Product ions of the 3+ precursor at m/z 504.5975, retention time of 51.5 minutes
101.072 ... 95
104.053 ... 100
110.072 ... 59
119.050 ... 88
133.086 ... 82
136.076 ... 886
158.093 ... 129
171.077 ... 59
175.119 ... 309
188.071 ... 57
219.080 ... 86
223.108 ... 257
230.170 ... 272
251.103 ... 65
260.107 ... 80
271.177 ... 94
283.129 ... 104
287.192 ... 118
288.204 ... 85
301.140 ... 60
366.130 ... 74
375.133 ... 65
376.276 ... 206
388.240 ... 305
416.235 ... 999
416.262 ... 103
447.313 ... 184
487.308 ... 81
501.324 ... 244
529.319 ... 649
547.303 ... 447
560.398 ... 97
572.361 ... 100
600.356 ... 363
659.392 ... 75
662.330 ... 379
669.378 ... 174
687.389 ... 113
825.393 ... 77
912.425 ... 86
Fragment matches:
- y1, 175.12
- y2, 288.20
- y3, 416.26
- y4, 547.30
- y5, 662.33
- y6, 825.39
- y7, 912.43
- b1, 287.19
- b2, 416.24
- b3, 529.32
- b4, 600.36
- b5, 687.39
- y1-NH3, 158.09
- y2-NH3, 271.18
- b5-H2O, 669.38
- a2, 388.24
- a3, 501.32
- a4, 572.36
- a5, 659.39
- int SY-CO, 223.11
- int SY, 251.10
- int MQ, 260.11
- int SYD, 366.13
- int DMQ, 375.13
- Q immonium, 101.07
- M immonium, 104.05
- Y immonium, 136.08
- cleaved tag, 230.17
Best hit: (+229.16)-GELASYDMQLR
ID confidence: confident, 99%
Mods: a TMT 6/10/11-plex tag on the N-terminus
Molecular formula: C62[13C]4H107N16[15N]O21S
Calculated mass: 1510.7653 Da
Bonds covered: 10 of 10
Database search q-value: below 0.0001
From protein: Isocitrate dehydrogenase [NAD] subunit, mitochondrial (Idh3b, Q91VA7)
Protein's organism: Mus musculus
Observed mass: 1510.771 Da

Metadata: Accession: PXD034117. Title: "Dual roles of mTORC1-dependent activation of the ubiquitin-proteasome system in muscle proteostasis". Derived from Mus musculus. The peptides come from proteins digested with trypsin. Data were collected on Q Exactive HF.